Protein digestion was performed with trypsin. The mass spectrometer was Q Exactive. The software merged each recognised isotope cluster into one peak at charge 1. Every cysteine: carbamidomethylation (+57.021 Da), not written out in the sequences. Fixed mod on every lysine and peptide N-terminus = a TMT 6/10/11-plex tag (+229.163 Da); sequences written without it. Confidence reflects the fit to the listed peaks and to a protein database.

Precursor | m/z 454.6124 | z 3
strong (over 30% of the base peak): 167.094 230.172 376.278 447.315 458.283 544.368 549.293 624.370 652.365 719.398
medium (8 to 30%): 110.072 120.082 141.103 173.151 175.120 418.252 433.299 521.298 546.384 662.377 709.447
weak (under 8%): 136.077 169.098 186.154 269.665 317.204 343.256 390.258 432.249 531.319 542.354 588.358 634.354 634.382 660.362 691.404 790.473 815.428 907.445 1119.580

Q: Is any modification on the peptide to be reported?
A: Nope.

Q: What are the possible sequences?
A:
1. STMLGVPAK, secure, 99%

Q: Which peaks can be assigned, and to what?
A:
544.368 y3
719.398 b5
376.278 y1
447.315 y2
230.172 whole tag
549.293 b3
662.377 b4
418.252 b2
141.103 internal-PA-CO
521.298 a3
317.204 b1
634.382 a4
169.098 internal-PA
691.404 a5
390.258 a2

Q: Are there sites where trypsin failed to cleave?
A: None present.